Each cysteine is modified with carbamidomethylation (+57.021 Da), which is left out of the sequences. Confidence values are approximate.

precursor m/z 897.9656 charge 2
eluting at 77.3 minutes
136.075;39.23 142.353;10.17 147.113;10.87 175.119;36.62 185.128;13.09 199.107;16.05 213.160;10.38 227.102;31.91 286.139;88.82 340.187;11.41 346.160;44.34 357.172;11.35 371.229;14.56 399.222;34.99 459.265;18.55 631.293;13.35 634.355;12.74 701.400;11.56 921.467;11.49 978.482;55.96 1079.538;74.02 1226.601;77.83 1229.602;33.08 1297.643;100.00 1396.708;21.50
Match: LGDLVAFTGSASTAESLR (probable, 90%)
Molecular formula: C77H127N21O28
Calculated monoisotopic mass: 1793.9159 Da
Intensity explained: 65%
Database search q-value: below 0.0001
Observed mass: 1793.917 Da
Stretches of unproven order: L1-D3, S10-L17
Explained peaks: y1 (175.119); y9 (921.467); y10 (978.482); y11 (1079.538); y12 (1226.601); y13 (1297.643); y14 (1396.708); b3 (286.139); b4 (399.222); a4 (371.229); int LV (213.160)

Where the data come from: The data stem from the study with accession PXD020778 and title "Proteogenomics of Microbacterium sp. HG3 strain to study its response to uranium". The sample was obtained from Microbacterium sp. Conditions of this sample: strain: HG3. The proteins underwent trypsin digestion. The data come from Q Exactive HF.